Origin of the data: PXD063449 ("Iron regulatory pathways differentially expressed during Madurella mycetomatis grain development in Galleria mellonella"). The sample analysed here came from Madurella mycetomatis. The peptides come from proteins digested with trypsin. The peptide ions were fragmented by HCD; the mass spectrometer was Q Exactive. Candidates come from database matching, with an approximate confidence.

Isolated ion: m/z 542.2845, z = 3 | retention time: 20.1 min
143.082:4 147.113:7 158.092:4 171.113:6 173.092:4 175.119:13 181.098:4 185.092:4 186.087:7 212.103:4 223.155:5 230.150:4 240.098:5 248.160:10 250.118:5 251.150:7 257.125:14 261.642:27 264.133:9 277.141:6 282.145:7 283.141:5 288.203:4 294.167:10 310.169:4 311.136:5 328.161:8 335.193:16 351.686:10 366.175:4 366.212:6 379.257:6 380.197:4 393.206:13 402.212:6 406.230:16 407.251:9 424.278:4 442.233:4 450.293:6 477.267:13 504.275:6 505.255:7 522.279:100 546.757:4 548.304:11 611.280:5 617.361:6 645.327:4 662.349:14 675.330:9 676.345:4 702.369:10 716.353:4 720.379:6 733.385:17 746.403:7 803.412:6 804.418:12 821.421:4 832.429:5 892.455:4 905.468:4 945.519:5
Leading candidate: RHLDPTTAANAAASTK (99%)
Mods: none
Chemical formula: C67H113N23O24
Error: -0.7 ppm
Bonds covered: 14 of 15
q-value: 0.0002
Protein: Aminotransferase YodT (MMYC01_200099, A0A150ASM3)
Position in protein: 4-19
Taxon: Madurella mycetomatis
Residues whose order the peaks leave open: R1-H2
Peak assignments: 522.279 b4 | 261.642 b4^2+ | 733.385 y8 | 335.193 y3 | 406.230 y4 | 662.349 y7 | 257.125 internal AAN | 477.267 y5 | 804.418 y9 | 548.304 y6 | 702.369 b6-H2O | 294.167 b2 | 351.686 b6-H2O^2+ | 248.160 y2 | 407.251 b3 | 328.161 internal AANA | 505.255 b4-NH3 | 147.113 y1 | 186.087 internal AN | 251.150 internal HL | 402.212 b7-H2O^2+ | 720.379 b6 | 379.257 a3 | 803.412 b7-H2O | 277.141 b2-NH3 | 223.155 internal HL-CO | 230.150 y2-H2O | 173.092 internal TA | 310.169 b5^2+ | 905.468 y10 | 366.175 internal HLD | 442.233 internal PTTAA | 821.421 b7 | 158.092 internal AN-CO | 143.082 internal AA | 716.353 y8-NH3 | 892.455 b8